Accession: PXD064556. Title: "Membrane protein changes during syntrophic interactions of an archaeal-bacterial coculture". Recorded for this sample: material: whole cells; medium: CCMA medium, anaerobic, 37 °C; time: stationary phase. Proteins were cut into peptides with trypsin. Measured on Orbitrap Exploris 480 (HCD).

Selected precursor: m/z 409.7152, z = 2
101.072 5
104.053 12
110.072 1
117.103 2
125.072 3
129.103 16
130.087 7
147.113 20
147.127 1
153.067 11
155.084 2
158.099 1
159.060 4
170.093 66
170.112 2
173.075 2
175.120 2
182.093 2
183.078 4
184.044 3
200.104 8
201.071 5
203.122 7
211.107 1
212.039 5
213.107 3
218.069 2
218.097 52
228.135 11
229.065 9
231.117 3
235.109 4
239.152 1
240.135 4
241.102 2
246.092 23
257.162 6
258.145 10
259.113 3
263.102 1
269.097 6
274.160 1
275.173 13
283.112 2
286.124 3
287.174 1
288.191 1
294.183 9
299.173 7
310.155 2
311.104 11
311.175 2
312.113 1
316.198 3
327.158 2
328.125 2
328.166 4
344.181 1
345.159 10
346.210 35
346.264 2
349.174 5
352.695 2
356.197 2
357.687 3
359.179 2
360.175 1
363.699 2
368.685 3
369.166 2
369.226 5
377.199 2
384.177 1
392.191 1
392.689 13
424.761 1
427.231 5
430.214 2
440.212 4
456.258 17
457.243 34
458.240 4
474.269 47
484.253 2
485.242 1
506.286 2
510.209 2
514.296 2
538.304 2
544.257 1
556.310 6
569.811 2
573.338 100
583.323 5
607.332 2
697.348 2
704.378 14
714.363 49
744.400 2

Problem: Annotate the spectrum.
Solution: 573.338 (y5); 218.097 (a2); 474.269 (y4); 346.210 (y3); 457.243 (y4-NH3); 246.092 (b2); 147.113 (y1); 456.258 (y4-H2O); 129.103 (y1-H2O); 704.378 (y6); 275.173 (y2); 104.053 (immonium M); 228.135 (int(VQ)); 345.159 (b3); 258.145 (y2-NH3); 229.065 (b2-NH3); 200.104 (int(QA)); 130.087 (y1-NH3); 203.122 (int(MV-CO)); 299.173 (int(VQA)); 257.162 (y2-H2O); 556.310 (y5-NH3); 427.231 (int(VQAQ)); 101.072 (immonium Q); 231.117 (int(MV)); 359.179 (int(MVQ)); 430.214 (int(MVQA)); 352.695 (y6(2+)); 344.181 (y6-NH3(2+)); 544.257 (b5); 287.174 (y5(2+))

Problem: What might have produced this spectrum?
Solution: NMVQAQK [very strong, 99%]

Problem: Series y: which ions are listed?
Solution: y1, y2, y3, y4, y5 and y6.